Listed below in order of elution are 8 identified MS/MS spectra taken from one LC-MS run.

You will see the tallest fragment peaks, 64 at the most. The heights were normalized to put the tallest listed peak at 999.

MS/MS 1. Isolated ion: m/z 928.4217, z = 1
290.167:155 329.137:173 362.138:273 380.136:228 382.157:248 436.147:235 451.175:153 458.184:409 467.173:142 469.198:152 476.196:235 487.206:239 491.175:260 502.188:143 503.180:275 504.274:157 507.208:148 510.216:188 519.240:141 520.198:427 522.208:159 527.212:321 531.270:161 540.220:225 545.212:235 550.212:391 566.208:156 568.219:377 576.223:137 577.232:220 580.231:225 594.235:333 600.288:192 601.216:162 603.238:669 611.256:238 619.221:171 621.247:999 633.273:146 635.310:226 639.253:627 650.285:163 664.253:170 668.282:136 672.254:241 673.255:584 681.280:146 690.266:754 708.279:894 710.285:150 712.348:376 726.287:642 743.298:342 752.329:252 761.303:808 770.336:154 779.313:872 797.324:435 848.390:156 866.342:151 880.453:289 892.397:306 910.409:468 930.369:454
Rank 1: YESSTASAL
Confidence: 99%
Mods: none
Theoretical neutral mass: 927.4185 Da
Mass error: -4.4 ppm
Explained intensity: 34%
Taxon: Homo sapiens
Neutral mass: 927.414 Da
Marked peaks: 621.247: b6-H2O, 708.279: b7-H2O, 779.313: b8-H2O, 726.287: b7, 639.253: b6, 910.409: prec-H2O, 797.324: b8, 550.212: b5-H2O, 568.219: b5, 611.256: a6, 540.220: a5, 531.270: y6-H2O, 290.167: y3, 467.173: b4

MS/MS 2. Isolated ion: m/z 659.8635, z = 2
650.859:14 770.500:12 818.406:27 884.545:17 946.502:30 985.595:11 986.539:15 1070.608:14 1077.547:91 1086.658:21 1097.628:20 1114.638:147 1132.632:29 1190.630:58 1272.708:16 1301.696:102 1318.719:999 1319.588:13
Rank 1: KLMKRLNTEW
Confidence: 99%
Mods: none
Theoretical neutral mass: 1317.7227 Da
Mass error: -7.8 ppm
Explained intensity: 86%
Taxon: Homo sapiens
Neutral mass: 1317.712 Da
Marked peaks: 1318.719: prec, 1114.638: b9, 1077.547: y8, 1190.630: y9, 946.502: y7, 818.406: y6, 884.545: b7, 650.859: prec-H2O^2, 770.500: b6, 985.595: b8

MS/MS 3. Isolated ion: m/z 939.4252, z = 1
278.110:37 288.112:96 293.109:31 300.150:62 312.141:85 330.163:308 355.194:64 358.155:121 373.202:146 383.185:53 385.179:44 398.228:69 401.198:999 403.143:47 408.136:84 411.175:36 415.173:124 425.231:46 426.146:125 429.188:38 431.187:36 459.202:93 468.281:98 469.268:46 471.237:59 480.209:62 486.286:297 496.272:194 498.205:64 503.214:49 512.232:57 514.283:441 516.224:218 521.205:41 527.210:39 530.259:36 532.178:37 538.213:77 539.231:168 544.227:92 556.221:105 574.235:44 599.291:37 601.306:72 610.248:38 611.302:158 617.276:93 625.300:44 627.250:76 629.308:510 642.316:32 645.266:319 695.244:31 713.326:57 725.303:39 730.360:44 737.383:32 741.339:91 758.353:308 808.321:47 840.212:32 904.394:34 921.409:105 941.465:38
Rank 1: LTDAIDEY
Confidence: 90%
Also possible: TPTTIDEY (5%)
More than one peptide fits the precursor and some of the fragments.
Mods: none
Theoretical neutral mass: 938.4233 Da
Mass error: -5.7 ppm
Explained intensity: 63%
Taxon: Homo sapiens
Neutral mass: 938.418 Da
Marked peaks under the best match: 401.198: b4, 629.308: b6, 514.283: b5, 330.163: b3, 758.353: b7, 486.286: a5, 496.272: b5-H2O, 539.231: y4, 611.302: b6-H2O, 373.202: a4, 426.146: y3, 415.173: int. DAID, 358.155: int. IDE, 921.409: prec-H2O, 288.112: int. TDA, 408.136: y3-H2O, 601.306: a6, 300.150: int. DAI, 383.185: b4-H2O, 808.321: y7-H2O, 730.360: a7, 429.188: int. AIDE, 293.109: y2-H2O

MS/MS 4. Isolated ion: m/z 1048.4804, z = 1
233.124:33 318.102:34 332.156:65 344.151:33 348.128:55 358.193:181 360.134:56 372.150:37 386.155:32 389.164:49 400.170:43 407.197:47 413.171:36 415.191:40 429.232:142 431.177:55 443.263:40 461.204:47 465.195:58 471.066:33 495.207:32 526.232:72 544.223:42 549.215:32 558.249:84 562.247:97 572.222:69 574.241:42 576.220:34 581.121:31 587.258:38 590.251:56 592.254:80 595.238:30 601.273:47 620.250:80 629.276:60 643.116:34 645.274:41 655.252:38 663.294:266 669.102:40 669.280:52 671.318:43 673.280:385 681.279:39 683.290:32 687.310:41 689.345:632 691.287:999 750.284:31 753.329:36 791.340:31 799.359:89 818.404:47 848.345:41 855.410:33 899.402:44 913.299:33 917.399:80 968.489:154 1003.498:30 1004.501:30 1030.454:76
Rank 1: TEEPYAPEL
Confidence: 99%
Mods: none
Theoretical neutral mass: 1047.4761 Da
Mass error: -2.8 ppm
Explained intensity: 58%
Taxon: Homo sapiens
Neutral mass: 1047.473 Da
Marked peaks: 691.287: b6, 689.345: y6, 673.280: b6-H2O, 663.294: a6, 358.193: y3, 429.232: y4, 558.249: int. PYAPE, 620.250: b5, 592.254: a5, 917.399: b8, 1030.454: prec-H2O, 332.156: int. PYA, 360.134: b3, 461.204: int. EPYA

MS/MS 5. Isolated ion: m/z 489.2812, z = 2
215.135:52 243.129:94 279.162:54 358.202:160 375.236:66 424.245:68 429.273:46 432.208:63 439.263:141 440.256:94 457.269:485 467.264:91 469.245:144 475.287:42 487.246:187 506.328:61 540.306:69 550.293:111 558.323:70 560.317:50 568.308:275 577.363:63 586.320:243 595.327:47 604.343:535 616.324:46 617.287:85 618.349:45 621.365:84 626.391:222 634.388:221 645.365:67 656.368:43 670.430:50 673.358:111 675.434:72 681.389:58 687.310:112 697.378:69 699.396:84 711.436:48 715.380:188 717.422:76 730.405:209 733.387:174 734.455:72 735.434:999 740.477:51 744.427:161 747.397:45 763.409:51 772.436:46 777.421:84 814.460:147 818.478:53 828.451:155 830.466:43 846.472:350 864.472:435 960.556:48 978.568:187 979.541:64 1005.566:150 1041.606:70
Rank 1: IETGAKVFL
Confidence: 99%
Mods: none
Theoretical neutral mass: 976.5593 Da
Mass error: -11.7 ppm
Explained intensity: 35%
Taxon: Homo sapiens
Neutral mass: 976.548 Da
Marked peaks: 735.434: y7, 864.472: y8, 846.472: b8, 634.388: y6, 358.202: int. TGAK, 828.451: b8-H2O, 243.129: b2, 699.396: b7, 717.422: y7-H2O, 375.236: int. KVF, 577.363: y5, 506.328: y4, 681.389: b7-H2O, 279.162: y2, 818.478: a8, 215.135: a2

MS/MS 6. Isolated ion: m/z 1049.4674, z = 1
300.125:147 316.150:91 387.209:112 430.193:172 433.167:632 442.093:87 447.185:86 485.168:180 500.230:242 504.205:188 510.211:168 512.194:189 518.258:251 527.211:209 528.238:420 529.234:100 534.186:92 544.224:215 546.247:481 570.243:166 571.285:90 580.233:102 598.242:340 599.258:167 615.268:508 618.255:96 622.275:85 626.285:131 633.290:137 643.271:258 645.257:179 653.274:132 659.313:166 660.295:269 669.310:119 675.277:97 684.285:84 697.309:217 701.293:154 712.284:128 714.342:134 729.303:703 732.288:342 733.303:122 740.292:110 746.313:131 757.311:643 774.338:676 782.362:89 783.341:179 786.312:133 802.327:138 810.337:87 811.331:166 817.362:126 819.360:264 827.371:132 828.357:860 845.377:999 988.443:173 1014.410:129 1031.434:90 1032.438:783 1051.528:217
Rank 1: MVSDINNAW
Confidence: 99%
Mods: none
Theoretical neutral mass: 1048.4648 Da
Mass error: -4.4 ppm
Explained intensity: 51%
Taxon: Homo sapiens
Neutral mass: 1048.460 Da
Marked peaks: 845.377: b8, 828.357: b8-NH3, 1032.438: prec-NH3, 774.338: b7, 757.311: b7-NH3, 433.167: b4, 546.247: b5, 528.238: b5-H2O, 660.295: b6, 819.360: y7, 643.271: b6-NH3, 518.258: a5, 504.205: y4, 430.193: int. SDIN, 300.125: int. NNA, 802.327: y7-NH3, 714.342: y6-H2O, 827.371: b8-H2O, 529.234: b5-H2O iso1, 316.150: int. SDI, 1031.434: prec-H2O

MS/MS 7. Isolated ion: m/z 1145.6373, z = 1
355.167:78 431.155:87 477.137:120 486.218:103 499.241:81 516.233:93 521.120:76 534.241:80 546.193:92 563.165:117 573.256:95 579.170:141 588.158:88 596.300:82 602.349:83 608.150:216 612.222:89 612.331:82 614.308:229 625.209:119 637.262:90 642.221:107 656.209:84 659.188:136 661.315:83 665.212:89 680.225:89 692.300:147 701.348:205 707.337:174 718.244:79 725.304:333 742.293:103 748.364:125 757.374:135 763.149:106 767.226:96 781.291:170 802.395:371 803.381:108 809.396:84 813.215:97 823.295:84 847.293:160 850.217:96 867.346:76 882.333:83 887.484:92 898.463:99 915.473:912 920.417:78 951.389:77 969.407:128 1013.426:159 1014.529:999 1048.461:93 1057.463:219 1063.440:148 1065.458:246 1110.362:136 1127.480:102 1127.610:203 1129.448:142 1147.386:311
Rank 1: KEDGAISTIVL
Confidence: 98%
Mods: none
Theoretical neutral mass: 1144.6340 Da
Mass error: -3.4 ppm
Explained intensity: 33%
Taxon: Homo sapiens
Neutral mass: 1144.630 Da
Marked peaks: 1014.529: b10, 915.473: b9, 802.395: b8, 614.308: b6, 701.348: b7, 1127.610: prec-H2O, 898.463: b9-NH3, 887.484: a9, 596.300: b6-H2O

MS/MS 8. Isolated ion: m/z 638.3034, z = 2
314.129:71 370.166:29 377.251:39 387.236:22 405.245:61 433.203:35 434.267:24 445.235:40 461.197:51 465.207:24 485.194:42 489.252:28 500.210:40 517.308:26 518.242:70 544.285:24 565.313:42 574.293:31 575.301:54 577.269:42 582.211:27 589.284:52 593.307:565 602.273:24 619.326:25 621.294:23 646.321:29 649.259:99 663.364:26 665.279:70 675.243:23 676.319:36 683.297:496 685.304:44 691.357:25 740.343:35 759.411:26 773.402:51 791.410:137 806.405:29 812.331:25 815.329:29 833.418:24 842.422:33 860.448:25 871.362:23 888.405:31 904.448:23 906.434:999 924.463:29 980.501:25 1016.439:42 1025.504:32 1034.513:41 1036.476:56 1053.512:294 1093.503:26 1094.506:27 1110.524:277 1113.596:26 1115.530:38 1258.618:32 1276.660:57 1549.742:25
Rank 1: KLYGMPTDFGF
Confidence: 99%
Mods: none
Theoretical neutral mass: 1274.6005 Da
Mass error: -6.5 ppm
Explained intensity: 74%
Taxon: Homo sapiens
Neutral mass: 1274.592 Da
Marked peaks: 906.434: b8, 593.307: b5, 683.297: y6, 1053.512: b9, 1110.524: b10, 791.410: b7, 314.129: int. PTD, 665.279: y6-H2O, 518.242: b9-H2O^2, 405.245: b3, 1036.476: b9-NH3, 575.301: b5-H2O, 461.197: int. PTDF, 773.402: b7-H2O, 485.194: y4, 565.313: a5, 445.235: b4-NH3, 377.251: a3, 1025.504: a9, 888.405: b8-H2O, 370.166: y3, 1094.506: b10-NH3 iso1, 1093.503: b10-NH3, 465.207: int. LYGM, 871.362: y8, 387.236: b3-H2O

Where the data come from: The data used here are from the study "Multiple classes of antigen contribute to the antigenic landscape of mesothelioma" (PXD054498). Taxon: Homo sapiens. Pleural effusion cells lysed; HLA class I complexes immunoprecipitated with W6/32 on Protein A resin, eluted with 10% acetic acid, filtered through a 5 kDa cutoff; Evosep One Whisper 20 SPD, timsTOF Pro 2 DDA with iRT peptides. The sample: material: pleural effusion cells; clinical group: epithelioid malignant pleural mesothelioma; extract: HLA class I peptides (W6/32 immunoprecipitation). The samples were not digested with a protease. Instrument = Bruker Daltonics timsTOF series.